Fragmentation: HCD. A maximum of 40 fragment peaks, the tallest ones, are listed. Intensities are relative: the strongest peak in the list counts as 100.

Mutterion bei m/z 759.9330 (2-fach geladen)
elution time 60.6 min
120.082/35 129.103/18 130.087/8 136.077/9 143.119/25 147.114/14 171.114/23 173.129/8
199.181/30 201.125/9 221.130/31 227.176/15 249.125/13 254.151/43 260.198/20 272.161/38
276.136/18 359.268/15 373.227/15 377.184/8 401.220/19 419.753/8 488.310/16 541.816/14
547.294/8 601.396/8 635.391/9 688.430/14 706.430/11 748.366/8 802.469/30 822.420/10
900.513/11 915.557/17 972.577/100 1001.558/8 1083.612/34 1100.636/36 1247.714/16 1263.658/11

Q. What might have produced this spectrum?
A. GLTFQGLNSLEVLK
ID confidence: 99%

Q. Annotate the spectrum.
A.
  120.082 imm. F
  129.103 y1-H2O
  130.087 y1-NH3
  143.119 a2
  147.114 y1
  171.114 b2
  173.129 internal SL-CO
  201.125 internal SL
  221.130 internal TF-CO
  249.125 internal TF
  254.151 b3-H2O
  260.198 y2
  272.161 b3
  276.136 internal FQ
  359.268 y3
  377.184 internal TFQ
  401.220 b4-H2O
  488.310 y4
  541.816 y10-H2O++
  547.294 b5
  601.396 y5
  688.430 y6
  802.469 y7
  915.557 y8
  972.577 y9
  1083.612 y10-NH3
  1100.636 y10
  1247.714 y11